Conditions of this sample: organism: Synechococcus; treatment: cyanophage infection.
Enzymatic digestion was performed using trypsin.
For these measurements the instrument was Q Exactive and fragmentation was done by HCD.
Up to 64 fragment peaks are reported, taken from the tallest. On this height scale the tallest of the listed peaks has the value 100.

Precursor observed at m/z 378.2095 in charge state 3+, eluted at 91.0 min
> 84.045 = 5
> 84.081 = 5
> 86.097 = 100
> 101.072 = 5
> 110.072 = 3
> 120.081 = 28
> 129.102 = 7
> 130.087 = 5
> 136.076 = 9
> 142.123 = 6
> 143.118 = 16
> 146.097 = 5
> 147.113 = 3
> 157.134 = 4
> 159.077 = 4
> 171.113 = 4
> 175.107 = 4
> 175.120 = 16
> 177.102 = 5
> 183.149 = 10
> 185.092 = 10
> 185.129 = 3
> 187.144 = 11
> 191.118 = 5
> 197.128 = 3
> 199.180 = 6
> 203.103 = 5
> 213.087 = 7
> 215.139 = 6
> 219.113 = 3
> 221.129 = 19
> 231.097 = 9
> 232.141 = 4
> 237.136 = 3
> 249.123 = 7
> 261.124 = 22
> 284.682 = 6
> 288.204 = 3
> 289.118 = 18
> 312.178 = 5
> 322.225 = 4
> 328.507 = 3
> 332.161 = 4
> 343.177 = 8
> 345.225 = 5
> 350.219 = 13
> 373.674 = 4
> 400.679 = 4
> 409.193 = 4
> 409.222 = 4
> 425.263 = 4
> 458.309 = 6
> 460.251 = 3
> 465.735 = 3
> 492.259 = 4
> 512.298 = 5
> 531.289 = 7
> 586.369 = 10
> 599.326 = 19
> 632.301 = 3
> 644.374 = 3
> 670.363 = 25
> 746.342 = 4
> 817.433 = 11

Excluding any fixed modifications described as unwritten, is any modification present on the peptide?
No modification to report.

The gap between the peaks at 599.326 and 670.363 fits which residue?
The match is alanine (A): gap 71.037, residue mass 71.037.

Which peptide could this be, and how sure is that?
ITTFASSIHR, 0.99

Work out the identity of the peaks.
86.10: imm. L/I
110.07: imm. H
120.08: imm. F
159.08: AS internal
175.11: TT-CO internal
175.12: y1
185.09: TT-H2O internal
187.14: a2
191.12: FA-CO internal
197.13: b2-H2O
203.10: TT internal
215.14: b2
219.11: FA internal
221.13: TF-CO internal
249.12: TF internal
312.18: y2
409.22: y7^2
425.26: y3
512.30: y4
599.33: y5
670.36: y6
817.43: y7

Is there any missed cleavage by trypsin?
Count: 0.

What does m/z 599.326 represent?
m/z 599.326 represents y5, namely the last 5 residues (SSIHR), charge 1+.